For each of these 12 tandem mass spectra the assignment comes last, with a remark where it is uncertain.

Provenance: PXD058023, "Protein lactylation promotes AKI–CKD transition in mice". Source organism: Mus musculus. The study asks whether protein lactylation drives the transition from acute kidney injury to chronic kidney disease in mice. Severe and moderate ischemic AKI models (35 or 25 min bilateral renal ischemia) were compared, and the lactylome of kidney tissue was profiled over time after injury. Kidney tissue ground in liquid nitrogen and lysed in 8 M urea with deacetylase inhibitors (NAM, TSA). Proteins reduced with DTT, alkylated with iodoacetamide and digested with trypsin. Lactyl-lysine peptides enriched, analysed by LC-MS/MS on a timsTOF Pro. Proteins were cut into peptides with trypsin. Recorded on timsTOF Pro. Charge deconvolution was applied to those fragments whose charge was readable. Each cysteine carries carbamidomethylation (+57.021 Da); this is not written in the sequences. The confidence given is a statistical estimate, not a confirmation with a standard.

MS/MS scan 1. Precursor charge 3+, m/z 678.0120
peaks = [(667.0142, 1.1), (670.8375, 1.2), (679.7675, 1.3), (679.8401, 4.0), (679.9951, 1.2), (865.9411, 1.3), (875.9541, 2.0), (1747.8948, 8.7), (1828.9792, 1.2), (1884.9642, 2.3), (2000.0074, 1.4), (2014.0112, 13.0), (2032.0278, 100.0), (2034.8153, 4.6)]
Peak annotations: 865.9411 -> y13-NH3++, 1747.8948 -> y13, 1884.9642 -> y14, 2032.0278 -> precursor
Proposed peptide: FHTEVHWHEAHK[+86.0368]FLK
Conf.: very low, 25%
Alternatives: FHTEVHWHEAHKFLK[+86.0368] (very low, 10%)
These differ only in where the modification sits.

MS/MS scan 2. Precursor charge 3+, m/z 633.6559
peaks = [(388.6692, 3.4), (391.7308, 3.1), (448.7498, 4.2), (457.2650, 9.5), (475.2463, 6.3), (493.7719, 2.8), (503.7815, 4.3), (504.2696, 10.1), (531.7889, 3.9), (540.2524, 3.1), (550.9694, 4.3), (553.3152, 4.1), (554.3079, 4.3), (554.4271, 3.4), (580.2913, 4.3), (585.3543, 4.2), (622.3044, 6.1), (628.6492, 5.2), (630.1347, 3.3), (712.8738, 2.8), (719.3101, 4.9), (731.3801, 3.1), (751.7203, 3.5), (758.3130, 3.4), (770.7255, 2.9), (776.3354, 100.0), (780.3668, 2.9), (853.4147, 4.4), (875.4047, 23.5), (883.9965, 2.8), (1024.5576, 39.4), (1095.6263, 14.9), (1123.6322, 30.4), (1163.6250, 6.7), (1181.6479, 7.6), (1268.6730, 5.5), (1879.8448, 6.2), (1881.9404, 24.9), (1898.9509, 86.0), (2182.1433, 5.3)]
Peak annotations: 388.6692 -> y6++, 391.7308 -> b6++, 448.7498 -> b7++, 475.2463 -> y3, 503.7815 -> b8-H2O++, 504.2696 -> b8-NH3++, 553.3152 -> b9-H2O++, 712.8738 -> b12++, 719.3101 -> y5, 758.3130 -> y6-H2O, 776.3354 -> y6, 875.4047 -> y7, 1024.5576 -> b8, 1095.6263 -> a9, 1123.6322 -> b9, 1163.6250 -> b10-NH3, 1898.9509 -> precursor
Proposed peptide: ILHGFK[+86.0368]NQVGDENWR
Conf.: low, 40%

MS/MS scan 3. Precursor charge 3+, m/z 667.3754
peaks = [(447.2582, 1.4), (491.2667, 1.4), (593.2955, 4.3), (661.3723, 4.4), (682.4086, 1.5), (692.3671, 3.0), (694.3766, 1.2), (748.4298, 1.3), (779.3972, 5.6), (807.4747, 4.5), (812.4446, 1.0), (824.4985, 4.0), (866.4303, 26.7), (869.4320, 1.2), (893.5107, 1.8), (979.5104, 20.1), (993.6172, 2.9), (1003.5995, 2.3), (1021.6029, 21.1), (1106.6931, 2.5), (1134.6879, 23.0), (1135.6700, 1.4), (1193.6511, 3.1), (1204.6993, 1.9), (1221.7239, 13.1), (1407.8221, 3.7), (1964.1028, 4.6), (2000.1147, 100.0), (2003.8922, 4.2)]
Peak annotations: 593.2955 -> y5, 661.3723 -> precursor-H2O+++, 692.3671 -> y6, 779.3972 -> y7, 807.4747 -> b8, 812.4446 -> b15++, 866.4303 -> y8, 979.5104 -> y9, 1003.5995 -> b9-H2O, 1021.6029 -> b9, 1106.6931 -> a10, 1134.6879 -> b10, 1193.6511 -> y10, 1204.6993 -> b11-NH3, 1221.7239 -> b11, 1407.8221 -> b13, 2000.1147 -> precursor
Proposed peptide: KPVQSGPLK[+86.0368]ISSVSEVMK
Conf.: low, 40%

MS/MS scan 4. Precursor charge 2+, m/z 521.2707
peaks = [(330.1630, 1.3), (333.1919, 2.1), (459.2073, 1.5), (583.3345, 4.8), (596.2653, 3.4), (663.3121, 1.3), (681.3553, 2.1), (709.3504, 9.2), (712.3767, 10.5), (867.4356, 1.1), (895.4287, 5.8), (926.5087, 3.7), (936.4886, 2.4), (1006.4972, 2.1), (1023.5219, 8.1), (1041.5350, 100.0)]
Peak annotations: 330.1630 -> b2, 333.1919 -> y2, 459.2073 -> b3, 583.3345 -> y4, 596.2653 -> b4, 681.3553 -> a5, 709.3504 -> b5, 712.3767 -> y5, 867.4356 -> a6, 895.4287 -> b6, 926.5087 -> y6, 1041.5350 -> precursor
Proposed peptide: DK[+86.0368]EHLWK
Conf.: high, 90%

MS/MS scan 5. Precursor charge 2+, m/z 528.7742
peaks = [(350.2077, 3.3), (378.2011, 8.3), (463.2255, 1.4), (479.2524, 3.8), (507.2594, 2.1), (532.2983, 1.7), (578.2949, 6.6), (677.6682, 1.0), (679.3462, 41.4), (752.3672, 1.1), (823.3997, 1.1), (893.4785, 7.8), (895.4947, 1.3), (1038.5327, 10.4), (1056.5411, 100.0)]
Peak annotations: 350.2077 -> a2, 378.2011 -> b2, 479.2524 -> b3, 507.2594 -> y5, 578.2949 -> y6, 679.3462 -> y7, 752.3672 -> b6, 823.3997 -> b7, 893.4785 -> y8, 1056.5411 -> precursor
Proposed peptide: YK[+86.0368]TAAMASK
Conf.: high, 90%

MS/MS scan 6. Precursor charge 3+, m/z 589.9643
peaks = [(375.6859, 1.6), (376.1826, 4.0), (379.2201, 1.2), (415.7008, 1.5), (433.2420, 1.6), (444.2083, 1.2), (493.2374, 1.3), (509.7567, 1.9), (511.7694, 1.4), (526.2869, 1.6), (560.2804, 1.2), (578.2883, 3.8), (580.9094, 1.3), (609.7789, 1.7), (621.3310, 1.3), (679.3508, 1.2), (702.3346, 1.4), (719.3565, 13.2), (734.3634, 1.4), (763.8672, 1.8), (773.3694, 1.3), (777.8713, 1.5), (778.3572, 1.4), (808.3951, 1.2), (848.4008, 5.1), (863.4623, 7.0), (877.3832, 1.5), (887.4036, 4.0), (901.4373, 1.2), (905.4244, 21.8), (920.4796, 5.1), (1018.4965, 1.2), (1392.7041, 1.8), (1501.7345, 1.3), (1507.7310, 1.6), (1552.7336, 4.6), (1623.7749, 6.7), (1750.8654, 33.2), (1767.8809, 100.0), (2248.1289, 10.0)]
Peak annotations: 375.6859 -> b6++, 376.1826 -> y3, 415.7008 -> y6-H2O++, 444.2083 -> y7-H2O++, 509.7567 -> y8++, 621.3310 -> b5, 702.3346 -> y5-NH3, 719.3565 -> y5, 763.8672 -> y12++, 848.4008 -> y6, 863.4623 -> b7, 887.4036 -> y7-H2O, 905.4244 -> y7, 920.4796 -> b8, 1018.4965 -> y8, 1392.7041 -> b11, 1507.7310 -> b12, 1767.8809 -> precursor
Proposed peptide: LQHLEELGEEK[+86.0368]DNK
Conf.: high, 90%

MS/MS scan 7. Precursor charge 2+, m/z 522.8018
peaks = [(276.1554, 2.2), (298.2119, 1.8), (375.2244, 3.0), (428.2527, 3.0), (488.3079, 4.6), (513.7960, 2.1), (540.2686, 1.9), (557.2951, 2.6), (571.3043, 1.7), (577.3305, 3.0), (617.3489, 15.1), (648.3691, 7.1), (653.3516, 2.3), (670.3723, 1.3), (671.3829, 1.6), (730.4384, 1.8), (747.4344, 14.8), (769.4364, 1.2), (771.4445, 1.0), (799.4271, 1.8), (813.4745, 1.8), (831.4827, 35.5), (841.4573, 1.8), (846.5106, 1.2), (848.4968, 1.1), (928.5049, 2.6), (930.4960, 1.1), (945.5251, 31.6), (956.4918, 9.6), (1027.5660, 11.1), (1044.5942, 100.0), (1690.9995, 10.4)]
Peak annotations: 276.1554 -> y2, 375.2244 -> y3, 428.2527 -> b3, 488.3079 -> y4, 513.7960 -> precursor-H2O++, 540.2686 -> b4-NH3, 557.2951 -> b4, 571.3043 -> int NK[+86.0368]EL, 617.3489 -> y5, 653.3516 -> b5-NH3, 670.3723 -> b5, 769.4364 -> b6, 813.4745 -> y6-H2O, 831.4827 -> y6, 928.5049 -> y7-NH3, 945.5251 -> y7, 1044.5942 -> precursor
Proposed peptide: VNK[+86.0368]ELVEK
Conf.: high, 90%

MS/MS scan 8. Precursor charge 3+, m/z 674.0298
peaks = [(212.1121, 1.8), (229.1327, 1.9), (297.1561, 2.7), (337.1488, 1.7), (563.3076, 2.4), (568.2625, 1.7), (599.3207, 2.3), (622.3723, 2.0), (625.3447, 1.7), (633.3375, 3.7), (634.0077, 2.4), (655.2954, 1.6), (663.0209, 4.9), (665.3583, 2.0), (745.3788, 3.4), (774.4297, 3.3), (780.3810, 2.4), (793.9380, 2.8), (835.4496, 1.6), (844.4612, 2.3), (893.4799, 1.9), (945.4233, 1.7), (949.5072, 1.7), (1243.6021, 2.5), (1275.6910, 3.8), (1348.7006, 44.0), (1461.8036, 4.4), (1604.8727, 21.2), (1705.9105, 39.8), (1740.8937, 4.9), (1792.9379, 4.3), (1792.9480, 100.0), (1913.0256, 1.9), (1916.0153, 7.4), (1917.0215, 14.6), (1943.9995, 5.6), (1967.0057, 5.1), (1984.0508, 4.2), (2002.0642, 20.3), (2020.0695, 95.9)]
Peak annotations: 297.1561 -> b3-H2O, 665.3583 -> y5, 745.3788 -> b8, 774.4297 -> y13++, 780.3810 -> y6, 793.9380 -> y14-H2O++, 844.4612 -> y15-H2O++, 893.4799 -> y7, 1275.6910 -> y10, 1604.8727 -> y14, 1705.9105 -> y15, 1792.9480 -> y16, 2020.0695 -> precursor
Proposed peptide: NLSTGSGKPK[+86.0368]AIDQDKFK
Conf.: very low, 35%

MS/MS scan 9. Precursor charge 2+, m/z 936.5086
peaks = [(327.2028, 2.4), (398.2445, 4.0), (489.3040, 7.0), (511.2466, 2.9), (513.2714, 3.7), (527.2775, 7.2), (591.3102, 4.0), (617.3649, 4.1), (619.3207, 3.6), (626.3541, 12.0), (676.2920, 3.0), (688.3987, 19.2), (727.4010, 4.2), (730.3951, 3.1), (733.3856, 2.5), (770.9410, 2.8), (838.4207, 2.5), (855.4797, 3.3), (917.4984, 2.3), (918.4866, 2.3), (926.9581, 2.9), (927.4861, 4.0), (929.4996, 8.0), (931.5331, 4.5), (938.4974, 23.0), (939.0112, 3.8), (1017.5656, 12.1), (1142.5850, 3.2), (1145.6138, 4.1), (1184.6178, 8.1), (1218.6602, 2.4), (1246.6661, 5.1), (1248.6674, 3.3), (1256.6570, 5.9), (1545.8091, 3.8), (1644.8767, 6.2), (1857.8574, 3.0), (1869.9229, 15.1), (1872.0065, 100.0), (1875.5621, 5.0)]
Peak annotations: 327.2028 -> b3, 398.2445 -> b4, 489.3040 -> y3, 527.2775 -> b5, 617.3649 -> y4, 626.3541 -> b6, 688.3987 -> y5, 727.4010 -> b7, 838.4207 -> b8-NH3, 927.4861 -> precursor-H2O++, 1017.5656 -> y8, 1145.6138 -> y9, 1184.6178 -> b11, 1246.6661 -> y10, 1545.8091 -> y13, 1644.8767 -> y14, 1872.0065 -> precursor
Proposed peptide: LNVAEVTQSEIAQK[+86.0368]QK
Conf.: high, 90%

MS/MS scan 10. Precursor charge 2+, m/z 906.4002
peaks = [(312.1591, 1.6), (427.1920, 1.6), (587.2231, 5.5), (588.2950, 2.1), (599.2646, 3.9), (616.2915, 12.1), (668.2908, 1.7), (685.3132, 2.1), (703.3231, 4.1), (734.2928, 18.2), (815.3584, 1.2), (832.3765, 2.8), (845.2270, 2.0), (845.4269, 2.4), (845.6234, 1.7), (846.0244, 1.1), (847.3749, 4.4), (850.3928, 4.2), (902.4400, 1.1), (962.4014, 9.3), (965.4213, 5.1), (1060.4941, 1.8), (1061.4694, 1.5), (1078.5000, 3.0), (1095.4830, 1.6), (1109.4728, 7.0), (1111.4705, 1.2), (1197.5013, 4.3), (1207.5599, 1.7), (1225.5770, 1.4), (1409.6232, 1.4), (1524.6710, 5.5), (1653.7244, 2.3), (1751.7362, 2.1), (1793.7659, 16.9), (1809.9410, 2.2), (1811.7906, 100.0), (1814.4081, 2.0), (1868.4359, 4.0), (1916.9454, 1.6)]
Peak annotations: 427.1920 -> y4, 587.2231 -> y5, 588.2950 -> a5, 599.2646 -> b5-NH3, 616.2915 -> b5, 685.3132 -> b6-H2O, 703.3231 -> b6, 734.2928 -> y6, 832.3765 -> b7-H2O, 847.3749 -> y7, 850.3928 -> b7, 962.4014 -> y8, 965.4213 -> b8, 1060.4941 -> b9-H2O, 1061.4694 -> b9-NH3, 1078.5000 -> b9, 1109.4728 -> y9, 1207.5599 -> b10-H2O, 1225.5770 -> b10, 1524.6710 -> y12, 1653.7244 -> y13, 1811.7906 -> precursor
Proposed peptide: ASENK[+86.0368]SFDIFCDVGH
Conf.: high, 90%

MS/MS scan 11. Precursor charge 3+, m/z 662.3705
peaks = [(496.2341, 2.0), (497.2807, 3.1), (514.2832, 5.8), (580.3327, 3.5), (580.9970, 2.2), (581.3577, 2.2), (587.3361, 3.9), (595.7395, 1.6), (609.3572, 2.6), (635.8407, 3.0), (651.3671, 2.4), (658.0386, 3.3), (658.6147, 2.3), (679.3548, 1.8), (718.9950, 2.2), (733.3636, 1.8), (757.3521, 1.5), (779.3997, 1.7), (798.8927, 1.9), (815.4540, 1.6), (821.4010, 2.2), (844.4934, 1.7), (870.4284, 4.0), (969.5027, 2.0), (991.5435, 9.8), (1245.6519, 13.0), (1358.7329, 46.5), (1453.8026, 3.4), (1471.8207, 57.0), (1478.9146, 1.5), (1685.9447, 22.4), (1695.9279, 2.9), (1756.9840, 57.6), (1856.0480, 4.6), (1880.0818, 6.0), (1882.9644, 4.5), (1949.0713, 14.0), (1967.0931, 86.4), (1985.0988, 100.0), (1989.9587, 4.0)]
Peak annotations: 514.2832 -> b4, 609.3572 -> b5-H2O, 733.3636 -> y6, 870.4284 -> y7, 969.5027 -> y8, 1245.6519 -> y10, 1358.7329 -> y11, 1453.8026 -> y12-H2O, 1471.8207 -> y12, 1685.9447 -> y13, 1756.9840 -> y14, 1856.0480 -> y15, 1985.0988 -> precursor
Proposed peptide: EVAK[+86.0368]IIYIVHDEVKDK
Conf.: high, 90%

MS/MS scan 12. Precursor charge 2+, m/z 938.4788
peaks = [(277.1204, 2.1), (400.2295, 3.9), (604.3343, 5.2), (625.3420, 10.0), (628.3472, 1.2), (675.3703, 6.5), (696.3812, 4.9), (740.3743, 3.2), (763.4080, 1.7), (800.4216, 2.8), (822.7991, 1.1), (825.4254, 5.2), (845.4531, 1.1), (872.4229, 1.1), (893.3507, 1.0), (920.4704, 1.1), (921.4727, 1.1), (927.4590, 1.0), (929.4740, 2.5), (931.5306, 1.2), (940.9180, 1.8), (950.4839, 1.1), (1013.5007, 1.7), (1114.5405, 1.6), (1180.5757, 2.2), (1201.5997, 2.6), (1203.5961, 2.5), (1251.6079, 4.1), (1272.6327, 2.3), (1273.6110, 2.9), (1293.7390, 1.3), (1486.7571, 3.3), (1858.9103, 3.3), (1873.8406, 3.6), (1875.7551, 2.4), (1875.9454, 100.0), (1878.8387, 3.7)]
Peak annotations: 277.1204 -> b2, 400.2295 -> y3, 604.3343 -> b4, 625.3420 -> y5, 675.3703 -> b5, 696.3812 -> y6, 800.4216 -> y14++, 825.4254 -> y7, 845.4531 -> b7-H2O, 929.4740 -> precursor-H2O++, 950.4839 -> b8, 1013.5007 -> y9, 1114.5405 -> y10, 1180.5757 -> b10, 1201.5997 -> y11, 1251.6079 -> b11, 1272.6327 -> y12, 1486.7571 -> y13, 1875.9454 -> precursor
Proposed peptide: FELK[+86.0368]ASTSTEAPQPQR
Conf.: high, 90%